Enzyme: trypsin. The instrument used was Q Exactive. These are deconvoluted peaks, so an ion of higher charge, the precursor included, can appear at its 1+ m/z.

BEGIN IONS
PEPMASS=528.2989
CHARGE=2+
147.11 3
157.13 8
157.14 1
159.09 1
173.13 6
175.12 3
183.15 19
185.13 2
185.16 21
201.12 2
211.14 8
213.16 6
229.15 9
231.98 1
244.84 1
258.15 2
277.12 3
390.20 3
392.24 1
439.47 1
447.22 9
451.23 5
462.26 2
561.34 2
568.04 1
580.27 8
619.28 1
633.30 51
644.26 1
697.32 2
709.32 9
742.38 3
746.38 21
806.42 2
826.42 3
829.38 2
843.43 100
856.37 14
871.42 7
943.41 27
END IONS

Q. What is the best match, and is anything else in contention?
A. VLPLWGNEK [0.99]

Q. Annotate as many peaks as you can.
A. 843.43: y7, 633.30: y5, 185.16: a2, 746.38: y6, 183.15: internal LP-CO, 447.22: y4, 211.14: internal LP, 213.16: b2, 390.20: y3, 147.11: y1, 697.32: internal PLWGNE, 258.15: y2-H2O, 159.09: imm W

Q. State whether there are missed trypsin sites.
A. No.

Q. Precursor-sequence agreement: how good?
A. The error is +2.0 ppm relative to the theoretical m/z of 528.2978.

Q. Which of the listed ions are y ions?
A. y1, y3, y4, y5, y6 and y7.

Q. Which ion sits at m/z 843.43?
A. The signal at m/z 843.43 corresponds to y7, namely the last 7 residues (PLWGNEK), charge 1+.